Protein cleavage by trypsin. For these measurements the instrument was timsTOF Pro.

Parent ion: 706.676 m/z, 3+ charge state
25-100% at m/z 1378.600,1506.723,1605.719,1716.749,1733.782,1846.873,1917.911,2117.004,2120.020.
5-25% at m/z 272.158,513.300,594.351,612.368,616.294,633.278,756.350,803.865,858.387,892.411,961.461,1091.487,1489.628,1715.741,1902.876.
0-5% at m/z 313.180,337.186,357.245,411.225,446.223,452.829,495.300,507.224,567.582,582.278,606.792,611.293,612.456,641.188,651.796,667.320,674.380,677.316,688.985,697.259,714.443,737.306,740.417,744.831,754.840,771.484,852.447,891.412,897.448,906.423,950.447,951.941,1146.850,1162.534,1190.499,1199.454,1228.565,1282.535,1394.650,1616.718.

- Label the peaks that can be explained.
  667.320 y5
891.412 y7 +HS
1091.487 y9 +AE
1162.534 y10 +A
1378.600 y12 +DT
1605.719 y14 +VQ
1733.782 y15 +Q
1846.873 y16 +L
616.294 y16(3+)
1917.911 y17 +A
272.158 b3 +SLA
513.300 b5 +LQ
612.368 b6 +V
740.417 b7 +Q
1489.628 y13-NH3
744.831 y13-H2O(2+)
1715.741 y15-H2O
1716.749 y15-NH3
858.387 y15-H2O(2+)
950.447 y17-H2O(2+)
594.351 b6-H2O

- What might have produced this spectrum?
  SLALQVQDTAAEHSTMPYR
Probability correct: 99%